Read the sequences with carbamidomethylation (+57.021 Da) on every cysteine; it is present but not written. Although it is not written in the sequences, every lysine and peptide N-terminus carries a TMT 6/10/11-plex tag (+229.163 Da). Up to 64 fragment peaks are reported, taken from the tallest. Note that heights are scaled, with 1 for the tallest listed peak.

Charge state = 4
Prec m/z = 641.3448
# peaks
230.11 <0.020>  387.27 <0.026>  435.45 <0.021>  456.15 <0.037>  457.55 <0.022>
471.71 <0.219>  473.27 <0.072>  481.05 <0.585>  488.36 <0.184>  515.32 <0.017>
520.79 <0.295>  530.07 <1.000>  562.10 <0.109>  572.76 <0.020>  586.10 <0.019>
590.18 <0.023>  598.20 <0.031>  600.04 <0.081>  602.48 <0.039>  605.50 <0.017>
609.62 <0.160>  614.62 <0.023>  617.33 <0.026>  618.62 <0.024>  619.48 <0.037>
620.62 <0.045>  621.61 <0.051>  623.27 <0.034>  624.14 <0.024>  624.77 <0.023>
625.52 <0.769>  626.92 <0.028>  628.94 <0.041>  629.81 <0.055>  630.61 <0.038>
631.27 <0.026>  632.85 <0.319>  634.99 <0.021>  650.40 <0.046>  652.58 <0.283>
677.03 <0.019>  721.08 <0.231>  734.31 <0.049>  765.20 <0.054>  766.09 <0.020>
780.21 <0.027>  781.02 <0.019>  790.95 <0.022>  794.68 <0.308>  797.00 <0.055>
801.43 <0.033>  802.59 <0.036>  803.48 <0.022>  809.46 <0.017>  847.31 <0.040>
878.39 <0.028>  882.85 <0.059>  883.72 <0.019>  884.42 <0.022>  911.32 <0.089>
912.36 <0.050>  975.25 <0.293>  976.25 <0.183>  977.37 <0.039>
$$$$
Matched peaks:
y6: 765.20
y7: 878.39
y8: 975.25
y8²⁺: 488.36
b3: 590.18
b5: 734.31
b6: 847.31
b9²⁺: 721.08
b9³⁺: 481.05
b10²⁺: 794.68
b10³⁺: 530.07
b12³⁺: 600.04
b8²⁺ or y15-H2O³⁺: 652.58
y6 isotope: 766.09
y8 isotope: 976.25
Shortlist: {"TVCSGLVKHFPLDAM[+15.9949]QER": "confident, 99%"}
Formula: C106[13C]8H186N28[15N]2O32S2
Precursor error: +0.0 ppm
Intensity explained: 51%
Organism: Saccharomyces cerevisiae
Order not fixed by the main ion series: T1-C3, S4-G5, V7-H9, D13-R18

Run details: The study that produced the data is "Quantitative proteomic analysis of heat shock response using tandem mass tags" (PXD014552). Sample species: Saccharomyces cerevisiae. Sample details: run type: fraction series; method: TMT 2-plex, multinotch SPS-MS3, Orbitrap Fusion; fraction: fraction 3. Fragment masses are of low resolution, good to about 0.5 m/z.